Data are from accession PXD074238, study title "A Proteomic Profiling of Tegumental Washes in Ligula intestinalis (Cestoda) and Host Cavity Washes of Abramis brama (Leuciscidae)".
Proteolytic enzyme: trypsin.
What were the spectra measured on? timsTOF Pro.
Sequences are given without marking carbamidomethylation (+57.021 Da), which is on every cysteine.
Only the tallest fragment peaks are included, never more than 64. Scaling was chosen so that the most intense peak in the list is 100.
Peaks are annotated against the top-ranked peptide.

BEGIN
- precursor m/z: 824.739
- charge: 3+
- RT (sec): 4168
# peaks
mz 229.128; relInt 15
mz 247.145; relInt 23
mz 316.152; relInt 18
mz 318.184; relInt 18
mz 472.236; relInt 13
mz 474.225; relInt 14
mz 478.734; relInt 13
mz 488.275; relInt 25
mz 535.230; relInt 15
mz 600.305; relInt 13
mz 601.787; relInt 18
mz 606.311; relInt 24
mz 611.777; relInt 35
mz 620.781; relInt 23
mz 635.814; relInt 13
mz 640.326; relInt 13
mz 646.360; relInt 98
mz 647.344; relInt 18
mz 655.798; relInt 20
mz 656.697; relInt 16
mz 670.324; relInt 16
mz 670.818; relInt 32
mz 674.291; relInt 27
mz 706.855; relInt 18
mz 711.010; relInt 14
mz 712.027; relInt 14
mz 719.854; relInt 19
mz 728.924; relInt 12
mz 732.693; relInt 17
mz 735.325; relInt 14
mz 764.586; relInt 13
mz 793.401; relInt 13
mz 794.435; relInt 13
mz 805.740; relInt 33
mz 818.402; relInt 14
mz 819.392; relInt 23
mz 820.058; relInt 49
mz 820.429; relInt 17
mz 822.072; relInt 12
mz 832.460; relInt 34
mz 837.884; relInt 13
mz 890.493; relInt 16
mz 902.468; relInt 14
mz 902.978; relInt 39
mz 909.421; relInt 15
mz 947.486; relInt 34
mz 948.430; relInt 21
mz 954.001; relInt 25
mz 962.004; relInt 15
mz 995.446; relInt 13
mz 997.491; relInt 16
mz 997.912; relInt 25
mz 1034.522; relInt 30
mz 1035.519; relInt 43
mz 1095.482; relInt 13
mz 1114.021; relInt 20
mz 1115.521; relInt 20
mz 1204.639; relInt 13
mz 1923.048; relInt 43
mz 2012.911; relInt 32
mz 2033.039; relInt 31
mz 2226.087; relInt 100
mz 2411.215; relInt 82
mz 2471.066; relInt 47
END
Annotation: 646.360: y5, 832.460: y7 +SV, 947.486: y8 +D, 1034.522: y9 +S, 2226.087: y20, 247.145: b2 +FV, 318.184: b3 +A, 620.781: b11^2, 670.324: b12^2 +V, 719.854: b13^2 +V, 1114.021: b20^2, 611.777: b11-H2O^2, 316.152: internal-SEV, 535.230: internal-AYYH
Possible identities:
- FVAYYHVGSSEVVSDSVWVDVK 0.90
Molecular formula: C115H166N26O35 | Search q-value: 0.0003